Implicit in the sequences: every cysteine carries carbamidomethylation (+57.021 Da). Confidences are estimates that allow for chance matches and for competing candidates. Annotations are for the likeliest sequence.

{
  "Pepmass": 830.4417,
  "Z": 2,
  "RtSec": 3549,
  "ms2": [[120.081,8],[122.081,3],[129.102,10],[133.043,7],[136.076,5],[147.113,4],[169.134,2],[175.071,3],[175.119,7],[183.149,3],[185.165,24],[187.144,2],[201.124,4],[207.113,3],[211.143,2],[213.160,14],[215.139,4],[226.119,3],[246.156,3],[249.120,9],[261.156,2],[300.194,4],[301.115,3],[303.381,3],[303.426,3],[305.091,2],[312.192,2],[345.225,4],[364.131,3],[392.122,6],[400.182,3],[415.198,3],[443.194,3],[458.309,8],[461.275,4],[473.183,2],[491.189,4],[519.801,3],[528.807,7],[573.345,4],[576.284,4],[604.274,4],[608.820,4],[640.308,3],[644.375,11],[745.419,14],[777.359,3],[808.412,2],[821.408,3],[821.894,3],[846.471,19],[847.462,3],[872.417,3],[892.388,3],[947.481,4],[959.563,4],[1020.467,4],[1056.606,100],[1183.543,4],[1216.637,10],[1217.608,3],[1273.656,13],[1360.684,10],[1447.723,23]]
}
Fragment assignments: y1 +R (175.119), y2 +A (246.156), y3 +V (345.225), y4 +I (458.309), y6 +AD (644.375), y7 +T (745.419), y8 +T (846.471), y9 +L (959.563), y10 +P (1056.606), y10++ (528.807), y11 +C (1216.637), y11++ (608.820), y12 +G (1273.656), y13 +S (1360.684), y14 +S (1447.723), b2 +VI (213.160), b3 +S (300.194), b6 +SGC (604.274), y10-H2O++ (519.801), a2 (185.165), a6 (576.284), SS internal (175.071), PL-CO internal (183.149), LT-CO internal (187.144), IS internal (201.124), PL internal (211.143), LT internal (215.139), SGC internal (305.091), PLT internal (312.192), SSGC internal (392.122), imm(C(cam)) (133.043)
Peptide candidates:
#1 VISSGCPLTTADIVAR - 0.99
Calculated mass: 1658.8662 Da | Matched intensity: 73% | Cleavages seen: 13 of 15 | Order not shown by the fragments: V1-I2, A11-D12

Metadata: Proteins were digested with trypsin. Peptide fragmentation: HCD.